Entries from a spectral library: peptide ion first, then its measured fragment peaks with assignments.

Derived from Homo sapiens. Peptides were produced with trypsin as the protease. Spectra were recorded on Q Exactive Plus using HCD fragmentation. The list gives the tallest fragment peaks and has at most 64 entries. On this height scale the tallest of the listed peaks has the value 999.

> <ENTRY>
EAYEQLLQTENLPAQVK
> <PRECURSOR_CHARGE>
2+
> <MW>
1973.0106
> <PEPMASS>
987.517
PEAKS
mz[101.072]=63 "imm(Q)",
mz[102.056]=57 "a1",
mz[109.725]=111,
mz[120.081]=97,
mz[129.103]=136 "y1-H2O",
mz[130.087]=87 "y1-NH3",
mz[136.076]=331 "imm(Y)",
mz[147.113]=173 "y1",
mz[159.092]=124,
mz[201.087]=119 "b2",
mz[201.126]=63,
mz[217.083]=81,
mz[226.155]=106,
mz[242.151]=78,
mz[243.135]=100,
mz[244.166]=634,
mz[258.109]=103,
mz[293.113]=197,
mz[297.156]=188 "internal-PAQ",
mz[302.113]=231,
mz[312.156]=96,
mz[330.166]=267,
mz[346.141]=130 "b3-H2O",
mz[357.251]=272,
mz[364.152]=133 "b3",
mz[396.225]=112 "internal-NLPA",
mz[415.200]=307,
mz[421.174]=133 "internal-YEQ",
mz[427.184]=127,
mz[443.250]=60,
mz[445.194]=205,
mz[475.183]=80 "b4-H2O",
mz[486.297]=123,
mz[493.195]=71 "b4",
mz[500.181]=85,
mz[516.249]=60,
mz[540.266]=64,
mz[542.331]=999 "y5",
mz[558.278]=189,
mz[573.326]=112,
mz[586.258]=57,
mz[595.255]=82,
mz[596.241]=61,
mz[613.263]=377,
mz[621.258]=71 "b5",
mz[631.272]=475,
mz[655.417]=95 "y6",
mz[686.406]=373,
mz[689.316]=59,
mz[699.335]=138,
mz[716.358]=246,
mz[717.332]=58,
mz[726.341]=160,
mz[734.337]=128 "b6",
mz[744.359]=383,
mz[769.464]=137 "y7",
mz[847.418]=82 "b7",
mz[898.498]=89 "y8",
mz[923.518]=92,
mz[999.546]=260 "y9",
mz[1110.587]=180 "y10-NH3",
mz[1127.615]=139 "y10",
mz[1240.692]=217 "y11",
mz[1353.781]=86 "y12"
Estimated confidence: 0.99

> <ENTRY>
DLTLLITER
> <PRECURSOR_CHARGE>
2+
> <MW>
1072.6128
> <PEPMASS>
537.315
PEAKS
mz[110.072]=68,
mz[115.087]=36,
mz[116.180]=34,
mz[120.081]=86,
mz[129.102]=123,
mz[143.685]=34,
mz[147.113]=58,
mz[170.096]=71,
mz[175.119]=254 "y1",
mz[183.113]=67,
mz[187.145]=227 "internal-LT-CO",
mz[199.180]=101,
mz[201.123]=999 "a2",
mz[215.140]=172 "internal-LT",
mz[216.101]=140,
mz[219.362]=42,
mz[227.612]=50,
mz[229.118]=299 "b2",
mz[231.098]=50 "internal-TE",
mz[244.165]=82,
mz[253.480]=37,
mz[299.062]=68,
mz[301.062]=43,
mz[304.162]=46 "y2",
mz[312.156]=370 "b3-H2O",
mz[328.224]=70 "internal-LTL",
mz[330.167]=216 "b3",
mz[388.180]=62 "y3-NH3",
mz[397.245]=76,
mz[405.210]=176 "y3",
mz[425.239]=137 "b4-H2O",
mz[443.251]=57 "b4",
mz[501.260]=47,
mz[518.294]=518 "y4",
mz[528.741]=40,
mz[631.378]=673 "y5",
mz[635.730]=39,
mz[744.464]=373 "y6",
mz[745.458]=114,
mz[845.509]=422 "y7",
mz[862.894]=45
Estimated confidence: 0.99

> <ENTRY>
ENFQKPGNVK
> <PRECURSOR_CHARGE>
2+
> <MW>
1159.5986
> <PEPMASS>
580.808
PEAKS
mz[101.071]=128 "imm(Q)",
mz[102.055]=118 "a1",
mz[110.072]=174,
mz[120.081]=541 "imm(F)",
mz[129.066]=58,
mz[129.102]=536 "y1-H2O",
mz[130.086]=258 "y1-NH3",
mz[136.076]=110,
mz[141.102]=40,
mz[147.113]=343 "y1",
mz[165.103]=80,
mz[169.097]=39,
mz[175.120]=50,
mz[181.060]=50,
mz[186.124]=45,
mz[199.072]=79,
mz[209.055]=34,
mz[215.118]=114,
mz[216.099]=40 "a2",
mz[226.082]=254 "b2-H2O",
mz[226.118]=37,
mz[227.066]=49 "b2-NH3",
mz[234.124]=53,
mz[239.114]=35,
mz[239.150]=78,
mz[240.134]=132,
mz[244.093]=320 "b2",
mz[246.181]=72 "y2",
mz[269.124]=147 "internal-PGN",
mz[276.134]=160 "internal-FQ",
mz[328.128]=114,
mz[340.197]=174,
mz[345.154]=99,
mz[349.124]=44,
mz[360.223]=36 "y3",
mz[368.193]=200 "internal-PGNV",
mz[373.151]=244 "b3-H2O",
mz[387.206]=42,
mz[390.176]=70 "internal-NFQ",
mz[391.162]=64 "b3",
mz[397.221]=41 "internal-KPGN",
mz[408.188]=39,
mz[417.245]=90 "y4",
mz[422.705]=44,
mz[455.202]=37,
mz[459.264]=68 "y8^2+",
mz[496.287]=121,
mz[497.273]=83 "y5-NH3",
mz[514.299]=999 "y5",
mz[514.378]=38,
mz[516.286]=60 "y9^2+",
mz[563.288]=54,
mz[571.805]=127 "precursor-H2O^2+",
mz[572.299]=80 "precursor-NH3^2+",
mz[624.380]=51,
mz[625.372]=59 "y6-NH3",
mz[642.394]=320 "y6",
mz[752.442]=35,
mz[753.427]=157 "y7-NH3",
mz[770.450]=120 "y7",
mz[771.434]=38,
mz[780.406]=36,
mz[897.414]=35 "b8-H2O",
mz[917.519]=117 "y8"
Estimated confidence: 0.99

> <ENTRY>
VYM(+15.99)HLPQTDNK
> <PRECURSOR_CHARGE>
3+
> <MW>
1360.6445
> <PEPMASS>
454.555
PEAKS
mz[101.071]=50 "imm(Q)",
mz[110.072]=685 "imm(H)",
mz[115.087]=66,
mz[120.081]=302,
mz[129.102]=817 "y1-H2O",
mz[130.087]=203 "y1-NH3",
mz[136.076]=838 "imm(Y)",
mz[147.113]=253 "y1",
mz[175.119]=175,
mz[183.149]=211 "internal-LP-CO",
mz[196.588]=55,
mz[209.093]=75,
mz[211.143]=50 "internal-LP",
mz[219.113]=59,
mz[221.104]=165,
mz[223.155]=129 "internal-HL-CO",
mz[226.118]=359 "internal-PQ",
mz[227.116]=69,
mz[230.081]=288,
mz[235.144]=323 "a2",
mz[243.145]=57 "y2-H2O",
mz[244.128]=137 "y2-NH3",
mz[247.108]=77,
mz[251.150]=237 "internal-HL",
mz[257.107]=56 "internal-M(+15.99)H-CO",
mz[261.156]=504 "y2",
mz[285.101]=235 "internal-M(+15.99)H",
mz[311.107]=54 "internal-YM(+15.99)",
mz[334.187]=125,
mz[351.673]=91 "y6^2+",
mz[376.184]=72 "y3",
mz[384.166]=230,
mz[398.185]=203 "internal-M(+15.99)HL",
mz[410.175]=54 "b3",
mz[426.179]=74,
mz[442.195]=210 "internal-PQTD",
mz[448.165]=251 "internal-YM(+15.99)H",
mz[469.254]=50,
mz[476.746]=107 "y8^2+",
mz[477.231]=264 "y4",
mz[497.251]=107,
mz[519.236]=88 "a4",
mz[533.252]=135,
mz[547.232]=90 "b4",
mz[556.236]=59 "internal-PQTDN",
mz[557.219]=49,
mz[561.250]=158 "internal-YM(+15.99)HL",
mz[588.259]=97 "y5-NH3",
mz[599.795]=51 "y10-CH4SO^2+",
mz[605.286]=61 "y5",
mz[631.797]=50 "y10^2+",
mz[632.298]=67 "y10^2+ M+1",
mz[640.342]=60,
mz[660.313]=83 "b5",
mz[666.345]=54,
mz[667.301]=128,
mz[684.334]=119 "y6-H2O",
mz[685.317]=120 "y6-NH3",
mz[697.360]=70,
mz[698.365]=79,
mz[702.341]=999 "y6",
mz[809.376]=62,
mz[815.426]=182 "y7",
mz[952.487]=101 "y8"
Estimated confidence: 0.99

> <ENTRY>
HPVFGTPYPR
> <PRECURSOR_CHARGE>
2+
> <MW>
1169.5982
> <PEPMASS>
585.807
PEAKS
mz[101.071]=65,
mz[110.072]=999 "imm(H)",
mz[112.087]=60 "imm(R-NH3)",
mz[115.087]=60,
mz[116.071]=115,
mz[119.082]=55,
mz[120.081]=235 "imm(F)",
mz[129.102]=537,
mz[130.087]=191,
mz[131.118]=72,
mz[136.076]=323 "imm(Y)",
mz[143.081]=69,
mz[143.118]=85,
mz[147.113]=245,
mz[157.134]=94,
mz[161.092]=79,
mz[166.061]=61,
mz[169.133]=665 "internal-PV-CO",
mz[171.112]=68,
mz[173.128]=95,
mz[175.119]=251 "y1",
mz[183.148]=48,
mz[185.128]=65,
mz[185.165]=59,
mz[189.086]=78,
mz[197.128]=331 "internal-PV",
mz[199.180]=51,
mz[201.123]=79,
mz[218.150]=47,
mz[226.118]=53,
mz[230.113]=281,
mz[233.130]=52,
mz[235.119]=476 "b2",
mz[244.166]=52,
mz[245.095]=49,
mz[253.130]=50,
mz[255.145]=168 "y2-NH3",
mz[258.145]=50,
mz[268.128]=44,
mz[272.172]=91 "y2",
mz[311.172]=173,
mz[316.176]=351 "b3-H2O",
mz[362.204]=99,
mz[382.245]=51,
mz[410.237]=74,
mz[421.697]=54,
mz[491.291]=89,
mz[532.287]=157 "y4",
mz[558.338]=171,
mz[568.313]=47,
mz[572.340]=391,
mz[576.801]=652 "precursor-H2O^2+",
mz[671.404]=70,
mz[690.356]=154 "y6",
mz[768.426]=49,
mz[778.391]=89,
mz[785.451]=236,
mz[837.426]=643 "y7",
mz[842.379]=52,
mz[881.421]=51,
mz[884.511]=75,
mz[936.494]=336 "y8",
mz[981.567]=59,
mz[1033.546]=426 "y9"
Estimated confidence: 0.99